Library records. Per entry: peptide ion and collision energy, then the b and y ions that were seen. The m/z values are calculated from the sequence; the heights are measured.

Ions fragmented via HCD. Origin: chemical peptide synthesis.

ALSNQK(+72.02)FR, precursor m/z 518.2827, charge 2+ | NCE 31
1) 175.119 | 30 (y1)
2) 185.128 | 44 (b2)
3) 272.160 | 7 (b3)
4) 322.187 | 31 (y2)
5) 325.685 | 2 (y4^2)
6) 382.706 | 3 (y5^2)
7) 386.203 | 3 (b4)
8) 426.222 | 6 (y6^2)
9) 482.764 | 3 (y7^2)
10) 514.262 | 3 (b5)
11) 522.303 | 27 (y3)
12) 650.362 | 19 (y4)
13) 714.378 | 1 (b6)
14) 764.405 | 23 (y5)
15) 851.437 | 100 (y6)
16) 861.446 | 1 (b7)
17) 964.521 | 3 (y7)

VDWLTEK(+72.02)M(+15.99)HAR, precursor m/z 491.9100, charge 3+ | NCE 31
1) 175.119 | 100 (y1)
2) 215.103 | 77 (b2)
3) 246.156 | 32 (y2)
4) 365.687 | 17 (y5^2)
5) 383.215 | 34 (y3)
6) 401.182 | 16 (b3)
7) 472.740 | 4 (b7^2)
8) 480.732 | 65 (y7^2)
9) 530.250 | 20 (y4)
10) 537.274 | 85 (y8^2)
11) 546.258 | 2 (b8^2)
12) 630.314 | 31 (y9^2)
13) 687.827 | 20 (y10^2)
14) 730.366 | 46 (y5)
15) 859.409 | 18 (y6)
16) 960.457 | 51 (y7)
17) 1073.541 | 8 (y8)

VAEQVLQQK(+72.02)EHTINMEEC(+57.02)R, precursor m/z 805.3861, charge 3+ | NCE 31
1) 171.113 | 100 (b2)
2) 175.119 | 13 (y1)
3) 300.155 | 30 (b3)
4) 428.214 | 57 (b4)
5) 526.729 | 2 (y8^2)
6) 527.282 | 25 (b5)
7) 640.366 | 8 (b6)
8) 759.837 | 1 (y11^2)
9) 768.425 | 1 (b7)
10) 944.438 | 1 (y14^2)
11) 951.402 | 2 (y7)
12) 1040.504 | 12 (b17^2)
13) 1058.001 | 4 (y16^2)
14) 1122.523 | 1 (y17^2)
15) 1463.749 | 1 (b12)
16) 1690.876 | 1 (b14)

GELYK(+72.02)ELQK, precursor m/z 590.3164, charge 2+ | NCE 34
1) 147.113 | 100 (y1)
2) 187.071 | 52 (b2)
3) 275.171 | 14 (y2)
4) 300.155 | 18 (b3)
5) 359.211 | 5 (y5^2)
6) 388.255 | 22 (y3)
7) 440.742 | 6 (y6^2)
8) 497.284 | 5 (y7^2)
9) 517.298 | 19 (y4)
10) 717.414 | 51 (y5)
11) 880.477 | 58 (y6)
12) 993.562 | 19 (y7)

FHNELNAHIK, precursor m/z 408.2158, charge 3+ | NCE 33
1) 147.113 | 19 (y1)
2) 199.132 | 4 (y3^2)
3) 234.650 | 5 (y4^2)
4) 260.197 | 21 (y2)
5) 264.614 | 4 (b4^2)
6) 285.135 | 100 (b2)
7) 291.672 | 1 (y5^2)
8) 348.214 | 1 (y6^2)
9) 397.256 | 22 (y3)
10) 399.178 | 48 (b3)
11) 468.293 | 26 (y4)
12) 528.220 | 49 (b4)
13) 538.286 | 1 (y9^2)
14) 582.336 | 29 (y5)
15) 641.304 | 6 (b5)
16) 695.420 | 9 (y6)
17) 755.347 | 4 (b6)
18) 824.462 | 2 (y7)
19) 826.384 | 4 (b7)
20) 938.505 | 2 (y8)

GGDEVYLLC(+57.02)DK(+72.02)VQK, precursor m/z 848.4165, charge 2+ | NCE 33
1) 115.050 | 13 (b2)
2) 147.113 | 61 (y1)
3) 230.077 | 98 (b3)
4) 275.171 | 36 (y2)
5) 359.120 | 100 (b4)
6) 374.240 | 39 (y3)
7) 458.188 | 44 (b5)
8) 574.356 | 65 (y4)
9) 621.251 | 23 (b6)
10) 689.383 | 44 (y5)
11) 734.336 | 20 (b7)
12) 847.420 | 17 (b8)

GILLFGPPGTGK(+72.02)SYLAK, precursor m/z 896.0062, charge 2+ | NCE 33
1) 147.113 | 16 (y1)
2) 171.113 | 28 (b2)
3) 218.150 | 9 (y2)
4) 284.197 | 89 (b3)
5) 331.234 | 5 (y3)
6) 397.281 | 11 (b4)
7) 494.297 | 4 (y4)
8) 547.298 | 10 (y10^2)
9) 581.329 | 15 (y5)
10) 595.824 | 54 (y11^2)
11) 624.335 | 4 (y12^2)
12) 781.445 | 5 (y6)
13) 838.467 | 11 (y7)
14) 939.515 | 7 (y8)
15) 996.536 | 15 (y9)
16) 1093.589 | 44 (y10)
17) 1190.642 | 100 (y11)
18) 1247.663 | 84 (y12)
19) 1394.731 | 37 (y13)
20) 1507.816 | 7 (y14)

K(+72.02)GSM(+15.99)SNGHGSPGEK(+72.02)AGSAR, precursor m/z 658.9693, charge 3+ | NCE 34
1) 175.119 | 11 (y1)
2) 258.145 | 23 (b2)
3) 345.177 | 17 (b3)
4) 390.210 | 17 (y4)
5) 444.187 | 11 (b8^2)
6) 461.247 | 22 (y5)
7) 472.698 | 12 (b9^2)
8) 472.743 | 42 (y9^2)
9) 516.214 | 14 (b10^2)
10) 661.363 | 10 (y6)
11) 742.348 | 12 (y15^2)
12) 790.405 | 13 (y7)
13) 847.427 | 22 (y8)
14) 887.892 | 18 (y18^2)
15) 944.480 | 100 (y9)
16) 1031.512 | 23 (y10)
17) 1088.533 | 40 (y11)

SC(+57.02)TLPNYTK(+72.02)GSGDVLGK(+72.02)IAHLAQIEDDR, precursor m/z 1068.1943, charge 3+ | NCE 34
1) 175.119 | 100 (y1)
2) 290.146 | 59 (y2)
3) 405.173 | 19 (y3)
4) 534.215 | 16 (y4)
5) 647.299 | 19 (y5)
6) 775.358 | 28 (y6)
7) 825.944 | 8 (y14^2)
8) 846.395 | 63 (y7)
9) 875.478 | 7 (y15^2)
10) 959.479 | 47 (y8)
11) 961.503 | 11 (y17^2)
12) 1005.019 | 9 (y18^2)
13) 1018.504 | 6 (b18^2)
14) 1033.529 | 24 (y19^2)
15) 1096.538 | 66 (y9)
16) 1133.587 | 15 (y20^2)
17) 1167.575 | 74 (y10)
18) 1184.111 | 13 (y21^2)
19) 1265.643 | 7 (y22^2)
20) 1280.659 | 36 (y11)
21) 1322.664 | 9 (y23^2)
22) 1371.191 | 17 (y24^2)
23) 1399.705 | 17 (b25^2)
24) 1480.775 | 10 (y12)
25) 1537.797 | 41 (y13)
26) 1650.881 | 17 (y14)
27) 1749.949 | 14 (y15)

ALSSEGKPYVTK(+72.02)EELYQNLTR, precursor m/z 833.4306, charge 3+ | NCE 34
1) 175.119 | 29 (y1)
2) 185.128 | 40 (b2)
3) 272.160 | 12 (b3)
4) 276.167 | 21 (y2)
5) 389.251 | 12 (y3)
6) 503.294 | 35 (y4)
7) 545.257 | 5 (b6)
8) 631.352 | 51 (y5)
9) 673.352 | 13 (b7)
10) 794.416 | 100 (y6)
11) 907.500 | 56 (y7)
12) 933.468 | 13 (b9)
13) 934.470 | 7 (b16^2)
14) 1032.536 | 14 (b10)
15) 1036.542 | 60 (y8)
16) 1114.066 | 6 (y18^2)
17) 1133.584 | 17 (b11)
18) 1165.585 | 66 (y9)
19) 1365.701 | 17 (y10)
20) 1466.749 | 21 (y11)
21) 1565.817 | 12 (y12)
22) 1825.933 | 26 (y14)

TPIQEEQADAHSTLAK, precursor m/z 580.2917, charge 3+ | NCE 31
1) 147.113 | 100 (y1)
2) 199.108 | 36 (b2)
3) 218.150 | 25 (y2)
4) 260.160 | 1 (y5^2)
5) 312.192 | 17 (b3)
6) 328.690 | 3 (y6^2)
7) 364.208 | 40 (y7^2)
8) 421.722 | 5 (y8^2)
9) 432.282 | 13 (y4)
10) 440.250 | 27 (b4)
11) 457.241 | 13 (y9^2)
12) 519.314 | 11 (y5)
13) 521.270 | 4 (y10^2)
14) 569.293 | 11 (b5)
15) 585.791 | 8 (y11^2)
16) 610.781 | 1 (b11^2)
17) 650.312 | 32 (y12^2)
18) 656.373 | 18 (y6)
19) 704.821 | 10 (b13^2)
20) 714.342 | 32 (y13^2)
21) 727.410 | 16 (y7)
22) 761.363 | 1 (b14^2)
23) 770.884 | 9 (y14^2)
24) 796.881 | 8 (b15^2)
25) 842.437 | 40 (y8)
26) 913.474 | 16 (y9)